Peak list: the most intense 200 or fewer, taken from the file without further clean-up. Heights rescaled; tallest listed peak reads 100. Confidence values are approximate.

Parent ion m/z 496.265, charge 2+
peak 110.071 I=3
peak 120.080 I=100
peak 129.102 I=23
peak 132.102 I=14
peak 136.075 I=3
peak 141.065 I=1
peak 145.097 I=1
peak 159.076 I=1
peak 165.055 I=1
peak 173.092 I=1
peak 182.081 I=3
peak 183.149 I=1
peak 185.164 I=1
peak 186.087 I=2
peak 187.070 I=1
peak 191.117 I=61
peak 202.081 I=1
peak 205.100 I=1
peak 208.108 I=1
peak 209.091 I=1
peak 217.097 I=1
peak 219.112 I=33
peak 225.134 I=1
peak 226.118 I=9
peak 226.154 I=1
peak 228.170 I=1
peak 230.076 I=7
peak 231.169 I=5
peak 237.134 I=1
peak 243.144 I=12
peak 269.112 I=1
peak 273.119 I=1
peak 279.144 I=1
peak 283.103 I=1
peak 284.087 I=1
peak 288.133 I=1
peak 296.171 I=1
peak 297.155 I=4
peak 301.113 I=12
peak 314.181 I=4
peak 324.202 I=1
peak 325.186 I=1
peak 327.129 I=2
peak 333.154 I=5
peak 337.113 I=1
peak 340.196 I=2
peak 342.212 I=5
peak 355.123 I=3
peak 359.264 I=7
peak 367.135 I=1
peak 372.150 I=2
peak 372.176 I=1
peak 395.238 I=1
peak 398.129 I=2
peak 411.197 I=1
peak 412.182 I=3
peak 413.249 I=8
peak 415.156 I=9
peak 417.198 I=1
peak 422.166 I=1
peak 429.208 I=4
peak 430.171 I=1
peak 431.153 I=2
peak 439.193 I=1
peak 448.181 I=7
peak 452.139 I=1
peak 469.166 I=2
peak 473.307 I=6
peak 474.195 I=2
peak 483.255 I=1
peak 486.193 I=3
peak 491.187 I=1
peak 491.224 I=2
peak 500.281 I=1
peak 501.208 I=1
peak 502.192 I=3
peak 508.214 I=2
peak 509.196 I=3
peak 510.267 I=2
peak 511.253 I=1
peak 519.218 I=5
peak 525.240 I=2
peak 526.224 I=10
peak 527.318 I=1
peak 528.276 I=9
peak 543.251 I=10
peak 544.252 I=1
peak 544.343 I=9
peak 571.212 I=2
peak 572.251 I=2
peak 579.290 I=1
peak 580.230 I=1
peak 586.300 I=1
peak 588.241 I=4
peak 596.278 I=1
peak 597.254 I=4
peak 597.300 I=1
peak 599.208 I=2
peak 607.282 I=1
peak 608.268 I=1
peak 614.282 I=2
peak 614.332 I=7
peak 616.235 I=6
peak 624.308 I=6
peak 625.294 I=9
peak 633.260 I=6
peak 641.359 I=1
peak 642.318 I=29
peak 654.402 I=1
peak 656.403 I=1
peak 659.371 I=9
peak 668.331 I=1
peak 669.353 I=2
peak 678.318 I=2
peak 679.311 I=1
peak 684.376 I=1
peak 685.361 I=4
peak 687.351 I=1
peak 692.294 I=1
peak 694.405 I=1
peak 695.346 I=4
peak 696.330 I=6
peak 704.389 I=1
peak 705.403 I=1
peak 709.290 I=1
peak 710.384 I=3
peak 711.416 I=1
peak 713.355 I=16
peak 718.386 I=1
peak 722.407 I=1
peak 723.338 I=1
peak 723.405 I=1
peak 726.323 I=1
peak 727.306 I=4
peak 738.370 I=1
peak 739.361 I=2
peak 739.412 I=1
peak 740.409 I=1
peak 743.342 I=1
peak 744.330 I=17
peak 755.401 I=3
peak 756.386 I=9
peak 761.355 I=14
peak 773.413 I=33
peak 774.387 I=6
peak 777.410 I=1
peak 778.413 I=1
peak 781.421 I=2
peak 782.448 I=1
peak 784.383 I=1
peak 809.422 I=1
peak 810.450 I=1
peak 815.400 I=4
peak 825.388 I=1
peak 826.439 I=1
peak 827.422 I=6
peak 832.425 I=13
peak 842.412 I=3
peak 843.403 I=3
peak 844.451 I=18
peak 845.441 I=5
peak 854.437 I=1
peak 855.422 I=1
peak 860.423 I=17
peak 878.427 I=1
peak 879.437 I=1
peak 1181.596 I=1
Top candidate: FANDANKVL (0.99)
PTMs: none
Elemental formula: C44H70N12O14
Share of listed intensity explained: 63%
Backbone bonds with an ion: 8 of 8
Protein: Inositol 1,4,5-trisphosphate-gated calcium channel ITPR2 (ITPR2, Q14571)
Protein positions: 444-452
Order not fixed by the main ion series: none
Annotated peaks:
132.102	y1 +L
231.169	y2 +V
359.264	y3 +K
473.307	y4 +N
544.343	y5 +A
659.371	y6 +D
773.413	y7 +N
844.451	y8 +A
219.112	b2 +FA
333.154	b3 +N
448.181	b4 +D
519.218	b5 +A
633.260	b6 +N
761.355	b7 +K
860.423	b8 +V
527.318	y5-NH3
641.359	y6-H2O
755.401	y7-H2O
756.386	y7-NH3
826.439	y8-H2O
827.422	y8-NH3
430.171	b4-H2O
431.153	b4-NH3
501.208	b5-H2O
502.192	b5-NH3
616.235	b6-NH3
743.342	b7-H2O
744.330	b7-NH3
372.176	b7-H2O++
842.412	b8-H2O
843.403	b8-NH3
191.117	a2
491.224	a5
832.425	a8
159.076	internal DA-CO
186.087	internal AN
187.070	internal DA
202.081	internal ND-CO
228.170	internal KV
230.076	internal ND
243.144	internal NK
301.113	internal AND
314.181	internal ANK
342.212	internal NKV
372.150	internal ANDA
413.249	internal ANKV
415.156	internal NDAN
429.208	internal DANK
120.080	imm(F)

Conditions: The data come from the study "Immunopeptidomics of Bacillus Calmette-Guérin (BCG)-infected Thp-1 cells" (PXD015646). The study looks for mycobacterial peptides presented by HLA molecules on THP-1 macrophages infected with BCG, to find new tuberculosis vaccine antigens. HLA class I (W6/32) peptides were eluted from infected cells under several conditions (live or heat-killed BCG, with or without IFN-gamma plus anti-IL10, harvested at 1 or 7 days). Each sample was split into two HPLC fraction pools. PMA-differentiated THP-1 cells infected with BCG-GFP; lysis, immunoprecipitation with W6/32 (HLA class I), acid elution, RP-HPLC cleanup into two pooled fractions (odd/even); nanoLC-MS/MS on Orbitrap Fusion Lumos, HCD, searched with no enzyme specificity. Sample details: organism: Homo sapiens infected with Mycobacterium bovis BCG; strain: THP-1; material: macrophage-like cells (PMA-differentiated); treatment: infection with BCG-GFP; extract: HLA class I-bound peptides (W6/32 immunoprecipitation); fraction: pooled even HPLC fractions. Sample preparation did not include digestion with a protease. The experiment used Orbitrap Fusion Lumos as its mass spectrometer.